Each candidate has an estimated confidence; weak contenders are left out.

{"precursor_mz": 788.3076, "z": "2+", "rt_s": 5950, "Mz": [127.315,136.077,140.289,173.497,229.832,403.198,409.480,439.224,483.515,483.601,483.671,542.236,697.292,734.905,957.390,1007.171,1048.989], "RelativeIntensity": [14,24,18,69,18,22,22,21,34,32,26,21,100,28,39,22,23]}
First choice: DNQNFC(cm)VPC(cm)YEK, 0.60
Neutral mass: 1574.601 Da
Fragment assignments: 136.077 Imm-Y; 439.224 y3; 697.292 y5

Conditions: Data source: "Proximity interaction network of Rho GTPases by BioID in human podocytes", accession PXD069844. The sample material stems from Homo sapiens. Experimental condition: material: immortalized podocytes, streptavidin pulldown; treatment: BioID bait Rac1; genotype: wild type. Enzymatic digestion was performed using trypsin. Instrument used: Orbitrap Fusion.